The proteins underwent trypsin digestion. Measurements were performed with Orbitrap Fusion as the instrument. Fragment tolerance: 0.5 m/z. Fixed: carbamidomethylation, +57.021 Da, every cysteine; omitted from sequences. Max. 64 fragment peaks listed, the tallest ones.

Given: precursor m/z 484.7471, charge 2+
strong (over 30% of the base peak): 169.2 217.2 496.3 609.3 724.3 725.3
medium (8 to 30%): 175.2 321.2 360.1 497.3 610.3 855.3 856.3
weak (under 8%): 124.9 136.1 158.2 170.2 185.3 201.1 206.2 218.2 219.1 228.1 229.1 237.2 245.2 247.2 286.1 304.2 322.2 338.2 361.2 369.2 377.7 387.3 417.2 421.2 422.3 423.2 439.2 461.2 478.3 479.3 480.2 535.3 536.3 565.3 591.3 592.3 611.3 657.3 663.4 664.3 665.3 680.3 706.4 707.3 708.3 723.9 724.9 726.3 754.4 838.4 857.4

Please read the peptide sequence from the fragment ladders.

The precursor at m/z 484.7471 with charge 2+ has a neutral mass of 967.480 Da.

For the y series, read from the C-terminus and start from water plus a proton (19.018):
y1 175.2: +156.2 = R
y2 338.2: +163.0 = Y
y3 439.2: +101.0 = T
y4 496.3: +57.1 = G
y5 609.3: +113.0 = L/I
y6 724.3: +115.0 = D
y7 855.3: +131.0 = M
Remaining mass between the last y ion and MH+: 113.2 = L/I

b series (read from the N-terminus; start 1.007, a proton):
b2 245.2: +244.2 = perhaps D + E, or F + P, or L/I + M, or M(+15.99) + P (order unknown)
b3 360.1: +114.9 = D

Peptide: LMDIGTYR | calculated mass: 967.480 Da. Note that the steps do not separate L from I.

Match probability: 0.99
Identified fragments:
136.1	imm. Y
158.2	y1-NH3
175.2	y1
217.2	a2
245.2	b2
321.2	y2-NH3
338.2	y2
360.1	b3
361.2	b3 isotope
421.2	y3-H2O
422.3	y3-NH3
423.2	y3-NH3 isotope
439.2	y3
478.3	y4-H2O
479.3	y4-NH3
480.2	y4-NH3 isotope
496.3	y4
497.3	y4 isotope
591.3	y5-H2O
592.3	y5-NH3
609.3	y5
610.3	y5 isotope
706.4	y6-H2O
707.3	y6-NH3
708.3	y6-NH3 isotope
724.3	y6
838.4	y7-NH3
855.3	y7
856.3	y7 isotope